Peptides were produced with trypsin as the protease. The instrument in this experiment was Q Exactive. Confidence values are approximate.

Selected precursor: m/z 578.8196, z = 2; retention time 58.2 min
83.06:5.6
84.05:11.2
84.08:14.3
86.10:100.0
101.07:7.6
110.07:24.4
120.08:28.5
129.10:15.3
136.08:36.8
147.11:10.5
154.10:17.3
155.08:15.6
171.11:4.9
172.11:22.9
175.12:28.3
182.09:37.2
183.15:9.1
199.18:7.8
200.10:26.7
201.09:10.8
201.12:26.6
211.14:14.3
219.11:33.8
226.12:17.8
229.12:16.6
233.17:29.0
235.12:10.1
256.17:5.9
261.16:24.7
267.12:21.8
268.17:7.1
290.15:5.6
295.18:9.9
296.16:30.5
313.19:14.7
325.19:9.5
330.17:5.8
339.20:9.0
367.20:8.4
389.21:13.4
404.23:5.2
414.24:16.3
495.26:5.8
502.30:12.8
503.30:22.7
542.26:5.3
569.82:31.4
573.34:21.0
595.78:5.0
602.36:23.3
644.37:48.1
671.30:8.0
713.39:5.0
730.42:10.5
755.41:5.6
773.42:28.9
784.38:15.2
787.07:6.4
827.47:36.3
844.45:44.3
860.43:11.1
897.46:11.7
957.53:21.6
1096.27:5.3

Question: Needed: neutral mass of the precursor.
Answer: The calculation (m/z − 1.00728) × 2 returns 1155.625 Da.

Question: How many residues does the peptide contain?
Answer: It contains 11 residues.

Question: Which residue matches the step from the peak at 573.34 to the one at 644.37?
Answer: Here the gap is 71.03, a match for alanine (A) with its residue mass of 71.04.

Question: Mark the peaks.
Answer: y1 at 175.12, y2 at 290.15, y3 at 389.21, y4 at 502.30, y5 at 573.34, y6 at 644.37, y7 at 773.42, y8 at 844.45, y9 at 957.53, b2 at 200.10, b3 at 313.19, y7-H2O at 755.41, b2-H2O at 182.09, b3-H2O at 295.18, b3-NH3 at 296.16, b4-NH3 at 367.20, b5-H2O at 495.26, a1 at 101.07, a2 at 172.11, p-H2O++ at 569.82, internal AE at 201.09, internal ALA at 256.17, E-H2O immonium at 84.05, L/I immonium at 86.10

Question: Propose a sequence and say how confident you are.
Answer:
1) QALAEAALVDR, probability 99%

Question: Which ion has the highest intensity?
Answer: Ion L/I immonium is the peak at m/z 86.10: the immonium ion of leucine or isoleucine.

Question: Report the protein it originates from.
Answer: Kynurenine--oxoglutarate transaminase 3 (A0A8C4DEV6), residues 49 to 59 (other genes whose proteins hold it: 3).

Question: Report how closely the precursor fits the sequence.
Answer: From the calculated m/z, 578.8197, an error of -0.1 ppm follows.

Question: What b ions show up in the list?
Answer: b2 and b3.